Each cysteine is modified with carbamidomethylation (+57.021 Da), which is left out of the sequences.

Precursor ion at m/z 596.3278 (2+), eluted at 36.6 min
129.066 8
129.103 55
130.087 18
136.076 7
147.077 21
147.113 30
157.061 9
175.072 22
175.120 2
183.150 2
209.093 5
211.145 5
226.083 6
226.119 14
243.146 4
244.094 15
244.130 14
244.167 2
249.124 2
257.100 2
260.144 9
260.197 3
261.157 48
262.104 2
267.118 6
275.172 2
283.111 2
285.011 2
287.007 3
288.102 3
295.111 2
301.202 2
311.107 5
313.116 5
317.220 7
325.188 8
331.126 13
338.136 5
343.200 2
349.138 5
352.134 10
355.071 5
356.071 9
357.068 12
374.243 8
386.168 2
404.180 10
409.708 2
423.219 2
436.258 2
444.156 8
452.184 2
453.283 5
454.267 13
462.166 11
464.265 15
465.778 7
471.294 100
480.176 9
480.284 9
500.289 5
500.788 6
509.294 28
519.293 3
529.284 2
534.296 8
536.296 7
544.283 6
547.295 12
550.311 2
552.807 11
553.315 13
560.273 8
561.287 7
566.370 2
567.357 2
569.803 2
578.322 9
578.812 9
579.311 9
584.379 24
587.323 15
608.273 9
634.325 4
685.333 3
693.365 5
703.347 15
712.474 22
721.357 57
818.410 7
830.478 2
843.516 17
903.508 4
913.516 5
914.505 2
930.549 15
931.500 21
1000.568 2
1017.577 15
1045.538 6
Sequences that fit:
- SSSSMKIPLNK | 99%
Molecular formula: C50H90N14O17S
Theoretical neutral mass: 1190.6329 Da
Precursor error: +6.8 ppm
Matched intensity: 72%
Cleavages seen: 10 of 10
Protein match: Sorting nexin-9 (SNX9, Q9Y5X1)
Measured neutral mass: 1190.641 Da
Interpreted peaks:
- 471.294: y4
- 721.357: b7
- 129.103: y1-H2O
- 261.157: y2
- 147.113: y1
- 509.294: y9++
- 584.379: y5
- 712.474: y6
- 175.072: b2
- 931.500: b9
- 147.077: a2
- 130.087: y1-NH3
- 843.516: y7
- 244.094: b3-H2O
- 703.347: b7-H2O
- 587.323: parent-H2O++
- 1017.577: y9
- 930.549: y8
- 244.130: y2-NH3
- 454.267: y4-NH3
- 553.315: y10++ iso1
- 331.126: b4-H2O
- 462.166: b5-H2O
- 552.807: y10++
- 260.144: int MK
- 608.273: b6
- 157.061: b2-H2O
- 480.176: b5
- 325.188: int PLN
- 374.243: y3
- 465.778: y8++
- 818.410: b8
- 1045.538: b10
- 693.365: a7
- 453.283: y4-H2O
- 500.289: y9-H2O++
- 211.145: int IP
- 913.516: y8-NH3
- 349.138: b4
- 243.146: y2-H2O
- 262.104: b3
- 452.184: a5
- 183.150: int IP-CO
- 409.708: b8++
- 567.357: y5-NH3

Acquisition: Sample species: Homo sapiens. Fragmentation by HCD.